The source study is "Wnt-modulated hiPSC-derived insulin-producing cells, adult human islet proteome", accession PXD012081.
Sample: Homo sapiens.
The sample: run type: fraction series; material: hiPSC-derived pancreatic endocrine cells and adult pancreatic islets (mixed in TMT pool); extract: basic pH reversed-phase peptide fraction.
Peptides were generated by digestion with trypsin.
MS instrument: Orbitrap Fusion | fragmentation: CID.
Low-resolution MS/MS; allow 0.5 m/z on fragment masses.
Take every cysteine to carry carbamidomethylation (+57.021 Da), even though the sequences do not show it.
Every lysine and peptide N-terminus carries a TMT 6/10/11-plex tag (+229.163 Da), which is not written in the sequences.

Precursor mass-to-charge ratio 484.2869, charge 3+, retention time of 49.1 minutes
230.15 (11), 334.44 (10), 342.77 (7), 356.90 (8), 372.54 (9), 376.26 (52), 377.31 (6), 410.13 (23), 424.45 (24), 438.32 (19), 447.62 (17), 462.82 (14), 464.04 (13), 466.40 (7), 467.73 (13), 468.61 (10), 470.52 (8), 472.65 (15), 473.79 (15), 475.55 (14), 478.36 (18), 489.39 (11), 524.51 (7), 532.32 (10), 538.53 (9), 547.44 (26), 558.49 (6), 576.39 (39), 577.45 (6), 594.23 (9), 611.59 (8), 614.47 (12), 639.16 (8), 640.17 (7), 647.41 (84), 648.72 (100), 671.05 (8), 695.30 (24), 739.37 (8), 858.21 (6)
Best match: RYYYSIK
Estimated probability: 0.99
PTMs: only the fixed ones; Theoretical neutral mass: 1449.8386 Da; Backbone bonds with an ion: 4 of 6; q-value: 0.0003; Residues whose order the peaks leave open: R1-Y3
Peak identities:
230.15 11 none
334.44 10 none
342.77 7 none
356.90 8 b3(2+)
372.54 9 none
376.26 52 y1
377.31 6 y1 M+1
410.13 23 none
424.45 24 none
438.32 19 b4(2+)
447.62 17 none
462.82 14 none
464.04 13 none
466.40 7 none
467.73 13 none
468.61 10 none
470.52 8 none
472.65 15 none
473.79 15 none
475.55 14 none
478.36 18 p-H2O(3+)
489.39 11 y2
524.51 7 y6-H2O(2+)
532.32 10 b2-NH3
538.53 9 b6(2+)
547.44 26 none
558.49 6 y3-H2O
576.39 39 y3
577.45 6 y3 M+1
594.23 9 none
611.59 8 none
614.47 12 none
639.16 8 none
640.17 7 none
647.41 84 none
648.72 100 none
671.05 8 none
695.30 24 b3-NH3
739.37 8 y4
858.21 6 none